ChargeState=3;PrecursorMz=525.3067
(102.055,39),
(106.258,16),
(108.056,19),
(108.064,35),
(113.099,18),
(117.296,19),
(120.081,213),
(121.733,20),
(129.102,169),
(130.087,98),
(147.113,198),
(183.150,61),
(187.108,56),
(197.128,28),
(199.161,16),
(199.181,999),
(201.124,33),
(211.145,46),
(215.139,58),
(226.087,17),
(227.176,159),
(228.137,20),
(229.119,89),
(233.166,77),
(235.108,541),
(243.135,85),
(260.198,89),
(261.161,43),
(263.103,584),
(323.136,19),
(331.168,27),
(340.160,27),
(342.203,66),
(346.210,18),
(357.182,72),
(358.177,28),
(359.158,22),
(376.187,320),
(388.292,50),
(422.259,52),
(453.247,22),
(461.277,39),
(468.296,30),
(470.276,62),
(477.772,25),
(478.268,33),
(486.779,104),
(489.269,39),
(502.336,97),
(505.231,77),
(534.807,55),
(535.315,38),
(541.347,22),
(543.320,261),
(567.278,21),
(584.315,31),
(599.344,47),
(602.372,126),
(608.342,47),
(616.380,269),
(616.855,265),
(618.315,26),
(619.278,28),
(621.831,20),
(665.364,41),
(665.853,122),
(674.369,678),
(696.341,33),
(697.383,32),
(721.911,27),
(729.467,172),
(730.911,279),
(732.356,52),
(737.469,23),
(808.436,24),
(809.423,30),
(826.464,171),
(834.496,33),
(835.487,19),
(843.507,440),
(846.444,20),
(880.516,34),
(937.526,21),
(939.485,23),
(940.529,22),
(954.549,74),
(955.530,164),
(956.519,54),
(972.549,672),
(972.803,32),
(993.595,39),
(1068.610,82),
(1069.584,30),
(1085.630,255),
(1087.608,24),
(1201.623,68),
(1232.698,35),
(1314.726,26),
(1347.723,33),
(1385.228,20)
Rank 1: IIDFLENLNNKIK
Confidence: 50%
Also possible: LIDFLENLNNKIK [50%]
Precursor neutral mass: 1572.898 Da
Peak assignments for the first candidate: 199.181 -> a2, 674.369 -> y11^2, 972.549 -> y8, 263.103 -> internal-DF, 235.108 -> internal-DF-CO, 843.507 -> y7, 376.187 -> internal-IDF, 730.911 -> y12^2, 616.380 -> y5, 616.855 -> y10^2, 543.320 -> y9^2, 1085.630 -> y9, 120.081 -> immonium F, 147.113 -> y1, 729.467 -> y6, 129.102 -> y1-H2O, 955.530 -> y8-NH3, 227.176 -> b2, 665.853 -> y11-NH3^2, 486.779 -> y8^2, 130.087 -> y1-NH3, 502.336 -> y4, 229.119 -> internal-ID, 260.198 -> y2, 243.135 -> internal-LE, 1068.610 -> y9-NH3, 233.166 -> internal-FL-CO, 505.231 -> internal-DFLE, 342.203 -> b3, 470.276 -> internal-LNNK, 215.139 -> internal-LE-CO, 534.807 -> y9-NH3^2, 422.259 -> y7^2, 388.292 -> y3, 608.342 -> y10-NH3^2, 261.161 -> internal-FL, 665.364 -> y11-H2O^2, 102.055 -> immonium E, 489.269 -> b4, 461.277 -> a4, 1232.698 -> y10, 1347.723 -> y11, 201.124 -> internal-ID-CO, 478.268 -> y8-NH3^2, 721.911 -> y12-H2O^2, 477.772 -> y8-H2O^2, 228.137 -> internal-NL

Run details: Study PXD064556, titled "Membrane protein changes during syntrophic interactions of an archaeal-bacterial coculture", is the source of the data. Species in the dataset: Nitratidesulfovibrio vulgaris str. Hildenborough and Methanococcus maripaludis S2. Experimental condition: treatment: monoculture; material: whole cells; medium: CCMA medium, anaerobic, 37 °C; time: stationary phase. Digestion: trypsin. Precursors were fragmented using HCD; instrument: Orbitrap Exploris 480.